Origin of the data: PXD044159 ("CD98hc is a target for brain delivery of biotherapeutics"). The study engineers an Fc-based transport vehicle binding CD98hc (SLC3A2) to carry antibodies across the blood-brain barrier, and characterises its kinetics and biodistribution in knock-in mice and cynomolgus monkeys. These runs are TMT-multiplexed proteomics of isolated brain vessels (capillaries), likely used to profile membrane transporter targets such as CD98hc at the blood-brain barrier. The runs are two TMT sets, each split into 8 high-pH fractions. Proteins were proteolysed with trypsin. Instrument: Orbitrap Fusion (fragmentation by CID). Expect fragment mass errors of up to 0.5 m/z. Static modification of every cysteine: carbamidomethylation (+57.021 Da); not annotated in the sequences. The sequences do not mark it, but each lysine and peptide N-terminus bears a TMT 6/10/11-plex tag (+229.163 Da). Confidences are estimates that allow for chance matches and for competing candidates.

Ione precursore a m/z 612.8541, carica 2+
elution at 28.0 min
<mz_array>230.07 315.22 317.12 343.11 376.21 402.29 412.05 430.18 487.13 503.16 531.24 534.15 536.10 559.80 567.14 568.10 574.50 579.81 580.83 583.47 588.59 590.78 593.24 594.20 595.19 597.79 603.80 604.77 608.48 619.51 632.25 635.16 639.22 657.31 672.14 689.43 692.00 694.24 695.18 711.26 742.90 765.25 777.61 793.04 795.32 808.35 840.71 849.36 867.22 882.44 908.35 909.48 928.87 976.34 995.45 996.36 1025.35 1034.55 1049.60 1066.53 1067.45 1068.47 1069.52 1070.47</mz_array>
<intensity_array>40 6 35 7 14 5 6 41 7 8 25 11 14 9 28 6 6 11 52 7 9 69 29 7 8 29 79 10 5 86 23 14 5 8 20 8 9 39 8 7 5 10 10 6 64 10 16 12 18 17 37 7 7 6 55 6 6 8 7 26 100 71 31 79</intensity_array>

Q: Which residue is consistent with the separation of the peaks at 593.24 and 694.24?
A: Gap of 101.00 observed, consistent with residue mass 101.05 for threonine (T).

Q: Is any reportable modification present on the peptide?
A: The answer is no.

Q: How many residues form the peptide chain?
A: 7 amino acid residues.

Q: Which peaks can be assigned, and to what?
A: y1 = 376.21, y2 = 536.10, y3 = 593.24, y4 = 694.24, y5 = 795.32, y6 = 908.35, b1 = 317.12, b2 = 430.18, b3 = 531.24, b4 = 632.25, b5 = 689.43, b6 = 849.36, b2-H2O = 412.05, a2 = 402.29, a3 = 503.16, parent-H2O^2 = 603.80, y3 iso1 = 594.20, y4 iso1 = 695.18, y6 iso1 = 909.48

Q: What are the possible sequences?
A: SITTGCK [confident, 99%]

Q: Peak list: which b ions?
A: b1, b2, b3, b4, b5 and b6.